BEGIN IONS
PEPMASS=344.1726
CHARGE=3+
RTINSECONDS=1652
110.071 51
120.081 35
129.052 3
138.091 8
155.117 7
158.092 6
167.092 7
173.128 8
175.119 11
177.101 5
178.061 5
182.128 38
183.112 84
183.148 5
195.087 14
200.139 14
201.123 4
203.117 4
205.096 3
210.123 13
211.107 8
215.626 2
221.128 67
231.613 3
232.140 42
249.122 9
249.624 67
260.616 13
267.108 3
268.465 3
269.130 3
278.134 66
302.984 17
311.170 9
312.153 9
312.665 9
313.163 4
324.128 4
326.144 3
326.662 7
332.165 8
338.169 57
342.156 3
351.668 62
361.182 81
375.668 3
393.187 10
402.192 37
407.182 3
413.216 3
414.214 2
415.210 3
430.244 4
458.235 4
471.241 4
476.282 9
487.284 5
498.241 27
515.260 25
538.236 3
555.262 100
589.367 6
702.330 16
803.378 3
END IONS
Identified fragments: [(110.071, "immonium H"), (120.081, "immonium F"), (158.092, "y1-NH3"), (167.092, "internal-GH-CO"), (173.128, "internal-VT-CO"), (175.119, "y1"), (177.101, "internal-FG-CO"), (183.112, "internal-VT-H2O"), (195.087, "internal-GH"), (200.139, "a2"), (201.123, "internal-VT"), (205.096, "internal-FG"), (210.123, "b2-H2O"), (211.107, "b2-NH3"), (221.128, "internal-TF-CO"), (232.140, "y2"), (249.122, "internal-TF"), (249.624, "y4++"), (267.108, "internal-HE"), (268.465, "y7+++"), (269.130, "y5-H2O++"), (278.134, "y5++"), (311.170, "b3-H2O"), (312.153, "b3-NH3"), (324.128, "internal-GHE"), (326.662, "b6-H2O++"), (338.169, "p-H2O+++"), (342.156, "internal-FGH"), (351.668, "y6++"), (361.182, "y3"), (393.187, "y7-H2O++"), (402.192, "y7++"), (458.235, "b4-H2O"), (498.241, "y4"), (515.260, "b5-H2O"), (538.236, "y5-NH3"), (555.262, "y5"), (702.330, "y6"), (803.378, "y7")]
Match: QVTFGHEGR - 0.99
Formula: C44H67N15O14

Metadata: In terms of species, the sample is from Homo sapiens. The digest was prepared with trypsin. Peptide fragmentation: HCD.